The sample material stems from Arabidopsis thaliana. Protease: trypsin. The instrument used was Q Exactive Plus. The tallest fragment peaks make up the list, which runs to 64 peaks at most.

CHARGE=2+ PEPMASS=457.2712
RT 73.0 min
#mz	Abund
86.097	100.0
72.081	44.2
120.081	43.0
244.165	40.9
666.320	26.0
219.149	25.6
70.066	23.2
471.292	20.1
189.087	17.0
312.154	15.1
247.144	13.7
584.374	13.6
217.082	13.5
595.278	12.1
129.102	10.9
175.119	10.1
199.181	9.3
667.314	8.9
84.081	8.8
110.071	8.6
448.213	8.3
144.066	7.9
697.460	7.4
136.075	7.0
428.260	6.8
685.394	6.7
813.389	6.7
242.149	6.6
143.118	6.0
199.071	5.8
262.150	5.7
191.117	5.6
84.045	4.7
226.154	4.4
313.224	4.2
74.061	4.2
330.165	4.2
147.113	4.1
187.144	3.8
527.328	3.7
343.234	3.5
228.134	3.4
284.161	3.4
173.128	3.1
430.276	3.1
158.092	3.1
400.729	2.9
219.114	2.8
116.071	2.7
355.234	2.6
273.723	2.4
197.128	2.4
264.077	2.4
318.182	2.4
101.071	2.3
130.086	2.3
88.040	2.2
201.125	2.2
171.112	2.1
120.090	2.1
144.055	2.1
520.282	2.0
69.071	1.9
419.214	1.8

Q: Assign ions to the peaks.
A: 147.113 y1; 244.165 y2; 343.234 y3; 471.292 y5; 584.374 y6; 697.460 y7; 217.082 b2; 330.165 b3; 129.102 y1-18; 130.086 y1-17; 226.154 y2-18; 199.071 b2-18; 312.154 b3-18; 88.040 a1; 189.087 a2; 143.118 int(IG-28); 171.112 int(IG); 197.128 int(VP); 228.134 int(GAV); 242.149 int(IGA); 355.234 int(IIGA); 70.066 imm(P); 72.081 imm(V); 74.061 imm(T); 84.081 imm(K-17); 86.097 imm(L/I)

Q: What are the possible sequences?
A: DTIIGAVPK
Est. probability: 0.99

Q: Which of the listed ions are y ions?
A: y1, y2, y3, y5, y6 and y7.

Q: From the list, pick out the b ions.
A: b2 and b3.